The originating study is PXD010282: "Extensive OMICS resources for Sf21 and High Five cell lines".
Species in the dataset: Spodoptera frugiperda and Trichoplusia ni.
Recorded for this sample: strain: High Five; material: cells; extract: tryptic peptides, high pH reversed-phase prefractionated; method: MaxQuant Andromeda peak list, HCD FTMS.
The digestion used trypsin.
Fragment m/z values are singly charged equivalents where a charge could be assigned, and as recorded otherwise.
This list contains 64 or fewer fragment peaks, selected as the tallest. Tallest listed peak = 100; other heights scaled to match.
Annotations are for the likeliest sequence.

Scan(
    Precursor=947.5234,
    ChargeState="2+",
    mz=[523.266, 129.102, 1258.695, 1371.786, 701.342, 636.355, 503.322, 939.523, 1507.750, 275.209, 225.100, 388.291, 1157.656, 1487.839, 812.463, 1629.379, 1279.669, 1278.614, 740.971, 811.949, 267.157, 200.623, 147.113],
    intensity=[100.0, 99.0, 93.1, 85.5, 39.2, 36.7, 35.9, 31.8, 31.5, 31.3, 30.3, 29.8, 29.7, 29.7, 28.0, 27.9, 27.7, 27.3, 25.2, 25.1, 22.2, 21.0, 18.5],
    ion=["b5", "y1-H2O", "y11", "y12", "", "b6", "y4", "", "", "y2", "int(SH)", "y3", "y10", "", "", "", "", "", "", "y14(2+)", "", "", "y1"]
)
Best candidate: ALSHNITNQAEVIDLKK
Conf.: confident
PTMs: none
Elemental formula: C82H140N24O27
Calculated monoisotopic mass: 1893.0320 Da
From protein: FAST kinase domain-containing protein 4 (LOC113493386, A0A7E5VFX6)
Protein positions: 214-230
Taxon: Trichoplusia ni
Observed mass: 1893.032 Da